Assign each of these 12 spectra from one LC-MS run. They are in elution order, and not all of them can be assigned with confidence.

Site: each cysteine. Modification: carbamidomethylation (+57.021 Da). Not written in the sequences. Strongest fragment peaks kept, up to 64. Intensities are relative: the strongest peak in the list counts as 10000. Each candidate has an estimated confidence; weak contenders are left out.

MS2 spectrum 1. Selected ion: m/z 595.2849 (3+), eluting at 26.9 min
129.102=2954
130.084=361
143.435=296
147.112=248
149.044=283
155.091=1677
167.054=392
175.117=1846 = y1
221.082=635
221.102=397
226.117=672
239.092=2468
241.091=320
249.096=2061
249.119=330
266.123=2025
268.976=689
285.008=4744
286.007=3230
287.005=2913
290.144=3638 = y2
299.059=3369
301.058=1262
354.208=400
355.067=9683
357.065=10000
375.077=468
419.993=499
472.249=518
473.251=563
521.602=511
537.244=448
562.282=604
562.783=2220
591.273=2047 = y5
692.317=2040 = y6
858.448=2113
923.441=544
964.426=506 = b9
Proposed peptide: KGQTYAAEDKTSVDDR
Probability correct: 0.90
Runners-up: -

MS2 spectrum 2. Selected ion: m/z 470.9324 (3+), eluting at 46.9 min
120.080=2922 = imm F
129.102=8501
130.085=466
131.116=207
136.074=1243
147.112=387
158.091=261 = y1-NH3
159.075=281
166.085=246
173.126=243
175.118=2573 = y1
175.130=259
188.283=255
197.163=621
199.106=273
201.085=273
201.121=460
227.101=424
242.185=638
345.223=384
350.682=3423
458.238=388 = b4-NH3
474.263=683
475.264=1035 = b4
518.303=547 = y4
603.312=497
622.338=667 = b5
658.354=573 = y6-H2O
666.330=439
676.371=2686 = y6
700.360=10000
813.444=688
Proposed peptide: KAQFFLGTTNKR
Probability correct: 0.90
Runners-up: -

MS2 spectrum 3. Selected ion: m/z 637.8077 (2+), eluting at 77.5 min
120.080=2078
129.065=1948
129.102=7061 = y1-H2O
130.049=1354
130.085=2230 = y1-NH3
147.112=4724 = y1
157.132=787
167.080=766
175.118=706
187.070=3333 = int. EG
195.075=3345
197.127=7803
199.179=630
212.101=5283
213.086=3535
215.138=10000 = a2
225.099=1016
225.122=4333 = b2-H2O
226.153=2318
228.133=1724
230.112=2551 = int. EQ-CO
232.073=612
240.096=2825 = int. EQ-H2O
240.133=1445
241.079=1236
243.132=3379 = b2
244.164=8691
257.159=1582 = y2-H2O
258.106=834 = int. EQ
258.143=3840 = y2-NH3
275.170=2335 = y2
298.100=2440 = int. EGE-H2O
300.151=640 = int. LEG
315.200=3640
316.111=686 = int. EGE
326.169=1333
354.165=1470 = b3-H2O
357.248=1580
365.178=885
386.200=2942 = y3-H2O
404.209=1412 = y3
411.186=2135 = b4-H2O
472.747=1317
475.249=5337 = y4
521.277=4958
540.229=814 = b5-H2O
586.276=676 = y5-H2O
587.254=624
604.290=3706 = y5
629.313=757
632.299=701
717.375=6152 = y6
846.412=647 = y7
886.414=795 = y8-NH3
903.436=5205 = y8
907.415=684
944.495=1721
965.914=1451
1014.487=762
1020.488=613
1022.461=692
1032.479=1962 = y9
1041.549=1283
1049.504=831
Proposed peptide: ELEGELEAEQK
Probability correct: 0.99
Runners-up: -

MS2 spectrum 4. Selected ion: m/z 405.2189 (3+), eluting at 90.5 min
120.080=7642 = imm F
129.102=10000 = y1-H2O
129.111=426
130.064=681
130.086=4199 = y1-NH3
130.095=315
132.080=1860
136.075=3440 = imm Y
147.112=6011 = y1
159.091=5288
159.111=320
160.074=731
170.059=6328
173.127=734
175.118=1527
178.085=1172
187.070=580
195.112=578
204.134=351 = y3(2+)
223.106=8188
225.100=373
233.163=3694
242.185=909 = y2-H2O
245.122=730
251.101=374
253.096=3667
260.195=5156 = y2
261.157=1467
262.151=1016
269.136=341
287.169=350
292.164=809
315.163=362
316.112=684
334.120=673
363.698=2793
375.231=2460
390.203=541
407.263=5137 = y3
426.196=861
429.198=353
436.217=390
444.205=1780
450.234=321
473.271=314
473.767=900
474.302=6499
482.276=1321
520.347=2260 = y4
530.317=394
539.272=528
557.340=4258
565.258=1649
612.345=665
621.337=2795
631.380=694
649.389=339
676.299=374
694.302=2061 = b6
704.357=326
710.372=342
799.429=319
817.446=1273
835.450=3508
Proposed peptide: LYTNDSIFLK
Probability correct: 0.90
Runners-up: -

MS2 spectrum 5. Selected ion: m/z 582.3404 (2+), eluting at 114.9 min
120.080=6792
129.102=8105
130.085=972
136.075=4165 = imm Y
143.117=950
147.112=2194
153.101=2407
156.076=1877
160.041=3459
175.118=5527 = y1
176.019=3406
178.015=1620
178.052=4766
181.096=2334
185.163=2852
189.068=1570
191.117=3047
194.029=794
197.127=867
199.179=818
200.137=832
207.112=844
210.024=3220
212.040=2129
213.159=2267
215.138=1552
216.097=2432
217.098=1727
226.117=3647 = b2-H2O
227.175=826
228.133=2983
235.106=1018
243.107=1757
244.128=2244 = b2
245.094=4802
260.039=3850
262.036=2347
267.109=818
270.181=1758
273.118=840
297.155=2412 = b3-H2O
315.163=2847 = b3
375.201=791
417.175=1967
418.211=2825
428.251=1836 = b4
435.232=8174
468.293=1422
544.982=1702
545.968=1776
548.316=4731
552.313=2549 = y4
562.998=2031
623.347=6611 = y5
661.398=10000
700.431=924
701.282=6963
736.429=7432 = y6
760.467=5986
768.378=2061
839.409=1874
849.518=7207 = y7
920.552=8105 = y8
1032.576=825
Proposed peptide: DKALLATLYR
Probability correct: 0.99
Runners-up: -

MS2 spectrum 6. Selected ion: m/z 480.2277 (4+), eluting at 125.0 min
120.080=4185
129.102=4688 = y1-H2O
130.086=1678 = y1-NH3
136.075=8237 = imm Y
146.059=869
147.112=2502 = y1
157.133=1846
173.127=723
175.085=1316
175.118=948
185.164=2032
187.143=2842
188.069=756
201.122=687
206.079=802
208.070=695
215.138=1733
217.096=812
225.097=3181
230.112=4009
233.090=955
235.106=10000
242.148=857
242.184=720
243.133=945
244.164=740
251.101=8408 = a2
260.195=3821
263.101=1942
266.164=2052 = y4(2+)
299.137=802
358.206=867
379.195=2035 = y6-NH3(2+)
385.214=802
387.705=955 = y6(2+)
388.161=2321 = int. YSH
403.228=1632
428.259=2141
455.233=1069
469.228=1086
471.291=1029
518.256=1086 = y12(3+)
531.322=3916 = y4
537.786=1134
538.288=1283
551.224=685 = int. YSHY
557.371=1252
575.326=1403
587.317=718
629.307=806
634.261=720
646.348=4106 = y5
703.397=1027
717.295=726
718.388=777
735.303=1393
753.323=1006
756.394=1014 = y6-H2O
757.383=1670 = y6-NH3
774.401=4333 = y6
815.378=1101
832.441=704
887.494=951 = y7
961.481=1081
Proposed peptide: DYSHYYTTIQDLRDK
Probability correct: 0.90
Runners-up: -

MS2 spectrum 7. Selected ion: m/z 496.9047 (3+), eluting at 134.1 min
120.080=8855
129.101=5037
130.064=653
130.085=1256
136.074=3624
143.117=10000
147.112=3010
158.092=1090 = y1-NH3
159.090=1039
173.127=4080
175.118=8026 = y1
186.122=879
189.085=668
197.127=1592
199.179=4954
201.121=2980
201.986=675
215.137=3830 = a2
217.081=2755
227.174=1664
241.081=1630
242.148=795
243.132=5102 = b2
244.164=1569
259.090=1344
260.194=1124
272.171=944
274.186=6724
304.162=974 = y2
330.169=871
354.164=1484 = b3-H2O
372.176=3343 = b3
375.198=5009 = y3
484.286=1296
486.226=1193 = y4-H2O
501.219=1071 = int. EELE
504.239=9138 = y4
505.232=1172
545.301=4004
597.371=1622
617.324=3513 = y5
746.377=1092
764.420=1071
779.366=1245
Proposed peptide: IEELEEEIEAER
Probability correct: 0.50
Runners-up: IEELEEELEAER 0.50

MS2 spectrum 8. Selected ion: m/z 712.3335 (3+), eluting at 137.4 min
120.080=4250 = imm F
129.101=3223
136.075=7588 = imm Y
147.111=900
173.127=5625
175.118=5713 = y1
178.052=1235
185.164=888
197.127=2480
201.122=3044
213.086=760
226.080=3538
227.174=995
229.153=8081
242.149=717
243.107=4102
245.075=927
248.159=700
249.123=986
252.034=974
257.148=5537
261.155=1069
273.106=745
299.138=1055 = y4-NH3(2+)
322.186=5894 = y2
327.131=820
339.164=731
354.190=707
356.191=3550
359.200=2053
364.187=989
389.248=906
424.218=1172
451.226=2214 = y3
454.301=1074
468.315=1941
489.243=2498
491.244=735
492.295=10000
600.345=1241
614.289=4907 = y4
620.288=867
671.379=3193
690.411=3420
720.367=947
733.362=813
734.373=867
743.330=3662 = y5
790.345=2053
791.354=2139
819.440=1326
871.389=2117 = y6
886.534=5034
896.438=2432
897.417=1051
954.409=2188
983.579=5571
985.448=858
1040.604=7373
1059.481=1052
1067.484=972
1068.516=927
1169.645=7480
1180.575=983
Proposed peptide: KEFTVTSLDENQEYEFR
Probability correct: 0.90
Runners-up: -

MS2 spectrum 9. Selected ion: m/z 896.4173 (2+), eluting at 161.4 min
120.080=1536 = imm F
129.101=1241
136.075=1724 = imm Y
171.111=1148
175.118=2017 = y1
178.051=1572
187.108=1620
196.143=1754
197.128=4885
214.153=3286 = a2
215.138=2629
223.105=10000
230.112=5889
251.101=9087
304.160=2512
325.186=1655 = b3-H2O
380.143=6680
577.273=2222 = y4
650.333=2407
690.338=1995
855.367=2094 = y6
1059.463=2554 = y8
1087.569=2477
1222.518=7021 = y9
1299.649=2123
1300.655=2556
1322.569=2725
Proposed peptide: QITQVYGFYDECLR
Probability correct: 0.90
Runners-up: -

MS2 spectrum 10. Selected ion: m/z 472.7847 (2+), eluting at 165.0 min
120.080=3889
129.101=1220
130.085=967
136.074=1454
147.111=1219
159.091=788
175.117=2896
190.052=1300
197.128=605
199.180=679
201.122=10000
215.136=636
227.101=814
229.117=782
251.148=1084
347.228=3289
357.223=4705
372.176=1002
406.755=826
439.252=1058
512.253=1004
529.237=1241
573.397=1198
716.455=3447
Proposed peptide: unassigned

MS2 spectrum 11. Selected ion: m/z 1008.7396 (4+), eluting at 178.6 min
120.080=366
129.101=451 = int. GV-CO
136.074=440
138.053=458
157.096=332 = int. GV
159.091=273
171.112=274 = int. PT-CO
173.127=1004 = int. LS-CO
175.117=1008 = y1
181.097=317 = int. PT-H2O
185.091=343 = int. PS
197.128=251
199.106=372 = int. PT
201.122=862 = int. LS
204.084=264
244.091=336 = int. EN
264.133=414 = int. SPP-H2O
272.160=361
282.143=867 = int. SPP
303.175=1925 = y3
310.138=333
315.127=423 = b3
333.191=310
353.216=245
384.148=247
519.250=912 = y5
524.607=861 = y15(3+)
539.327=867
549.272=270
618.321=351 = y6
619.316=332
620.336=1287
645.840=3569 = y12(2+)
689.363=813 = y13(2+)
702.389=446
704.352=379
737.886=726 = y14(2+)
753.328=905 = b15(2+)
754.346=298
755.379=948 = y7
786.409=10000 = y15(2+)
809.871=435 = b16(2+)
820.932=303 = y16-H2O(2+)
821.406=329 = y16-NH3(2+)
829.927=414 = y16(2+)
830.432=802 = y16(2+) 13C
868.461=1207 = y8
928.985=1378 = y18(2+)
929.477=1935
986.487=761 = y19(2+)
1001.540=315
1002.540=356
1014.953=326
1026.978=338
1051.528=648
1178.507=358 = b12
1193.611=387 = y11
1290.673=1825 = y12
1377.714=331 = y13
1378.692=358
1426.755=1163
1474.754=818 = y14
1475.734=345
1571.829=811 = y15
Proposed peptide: AENEAGVGHPSEPTEILSIEDPTSPPSPPLDLHVTDAGR
Probability correct: 0.90
Runners-up: -

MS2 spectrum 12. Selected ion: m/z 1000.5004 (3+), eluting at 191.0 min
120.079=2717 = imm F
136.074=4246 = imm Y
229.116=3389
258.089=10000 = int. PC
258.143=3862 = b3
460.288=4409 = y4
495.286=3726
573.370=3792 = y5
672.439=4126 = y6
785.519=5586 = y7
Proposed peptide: SVAFPCISTGVFGYPCEAAAEIVLATLR
Probability correct: 0.60
Runners-up: -

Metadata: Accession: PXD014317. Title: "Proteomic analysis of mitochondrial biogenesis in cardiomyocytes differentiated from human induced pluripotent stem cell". Species in the dataset: Homo sapiens and Mus musculus. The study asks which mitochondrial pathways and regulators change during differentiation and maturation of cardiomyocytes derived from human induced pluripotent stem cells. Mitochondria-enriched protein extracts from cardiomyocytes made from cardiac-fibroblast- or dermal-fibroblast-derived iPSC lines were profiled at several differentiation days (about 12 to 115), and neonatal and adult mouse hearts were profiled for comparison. Sample conditions: material: iPSC-derived cardiomyocytes; time: day 40 of differentiation; extract: mitochondria-enriched protein extract. Enzymatic digestion was performed using trypsin. Data were collected on Q Exactive.